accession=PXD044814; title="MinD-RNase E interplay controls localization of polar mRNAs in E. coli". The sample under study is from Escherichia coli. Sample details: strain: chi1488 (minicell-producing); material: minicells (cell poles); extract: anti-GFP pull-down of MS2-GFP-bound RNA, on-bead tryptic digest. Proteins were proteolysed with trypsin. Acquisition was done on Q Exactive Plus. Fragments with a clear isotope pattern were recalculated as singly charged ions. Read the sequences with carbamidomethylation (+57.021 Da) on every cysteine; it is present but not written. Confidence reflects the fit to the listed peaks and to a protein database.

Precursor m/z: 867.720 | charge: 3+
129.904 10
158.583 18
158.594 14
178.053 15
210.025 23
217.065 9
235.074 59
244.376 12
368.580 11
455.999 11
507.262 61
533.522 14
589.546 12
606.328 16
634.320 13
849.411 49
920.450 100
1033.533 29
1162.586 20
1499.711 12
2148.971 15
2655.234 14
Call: M(+15.99)STPDFSTAENNQELANEVSCLK
Chance of being right: 0.90
Modified residues: oxidation on M1 | Theoretical neutral mass: 2600.1370 Da | Backbone bonds with an ion: 7 of 22 | Taxon: Escherichia coli | Neutral mass: 2600.138 Da
Labelled peaks: 217.065 is b2-H2O, 235.074 is b2, 507.262 is y4, 606.328 is y5, 849.411 is y7, 920.450 is y8, 1033.533 is y9, 1162.586 is y10